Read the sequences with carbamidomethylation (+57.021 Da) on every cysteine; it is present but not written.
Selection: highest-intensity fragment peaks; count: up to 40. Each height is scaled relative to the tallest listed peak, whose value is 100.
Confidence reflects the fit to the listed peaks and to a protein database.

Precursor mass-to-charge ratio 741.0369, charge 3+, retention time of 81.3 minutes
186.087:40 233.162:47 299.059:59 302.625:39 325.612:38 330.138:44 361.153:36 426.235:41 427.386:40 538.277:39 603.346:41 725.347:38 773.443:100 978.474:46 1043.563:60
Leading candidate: SNQVFSYFM[Oxidation]AGSLGLASAVGAK (low, 60%)
Observed mass: 2220.089 Da
Peaks accounted for:
330.138: b(3)
603.346: y(7)
773.443: y(9)

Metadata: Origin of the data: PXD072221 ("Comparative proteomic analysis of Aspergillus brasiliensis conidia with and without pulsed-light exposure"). The sample analysed here came from Aspergillus brasiliensis CBS 101740. Sample conditions: strain: CBS 101740; material: conidia; treatment: pulsed light; dose: 1.24 J/cm2. Protease used: trypsin. Source instrument: Q Exactive HF.